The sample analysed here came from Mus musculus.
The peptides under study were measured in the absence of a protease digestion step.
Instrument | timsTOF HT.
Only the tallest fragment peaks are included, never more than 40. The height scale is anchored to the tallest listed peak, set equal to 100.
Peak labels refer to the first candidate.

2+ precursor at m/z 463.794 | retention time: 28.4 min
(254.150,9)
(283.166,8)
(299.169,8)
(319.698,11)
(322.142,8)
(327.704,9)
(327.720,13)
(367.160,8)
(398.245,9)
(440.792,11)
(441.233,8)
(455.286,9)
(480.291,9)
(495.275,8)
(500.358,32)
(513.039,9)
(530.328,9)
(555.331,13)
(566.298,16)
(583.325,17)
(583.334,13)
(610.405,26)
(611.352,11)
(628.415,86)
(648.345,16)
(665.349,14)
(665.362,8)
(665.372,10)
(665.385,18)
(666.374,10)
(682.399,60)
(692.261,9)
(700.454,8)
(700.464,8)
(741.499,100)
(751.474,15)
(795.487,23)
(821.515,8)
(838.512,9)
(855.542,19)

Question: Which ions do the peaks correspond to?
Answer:
m/z 500.36: y4
m/z 628.42: y5 +Q
m/z 741.50: y6 +L
m/z 855.54: y7 +N
m/z 299.17: b3 +ANL
m/z 583.33: b5 +QR
m/z 682.40: b6 +V
m/z 795.49: b7 +L
m/z 398.25: b7^2+
m/z 838.51: y7-NH3
m/z 566.30: b5-NH3
m/z 283.17: b5-H2O^2+
m/z 665.37: b6-NH3
m/z 455.29: prec-NH3^2+

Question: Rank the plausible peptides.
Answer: {"ANLQRVLL": "99%"}

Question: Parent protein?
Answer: Epididymis-specific alpha-mannosidase (Man2b2, O54782), residues 918 to 925.

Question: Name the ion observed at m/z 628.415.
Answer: At m/z 628.415 the ion is y5, which denotes the last 5 residues (QRVLL), charge 1+.

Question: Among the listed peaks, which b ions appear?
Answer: b3, b5, b6 and b7.

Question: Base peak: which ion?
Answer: The ion y6 accounts for m/z 741.499: the last 6 residues (LQRVLL), charge 1+.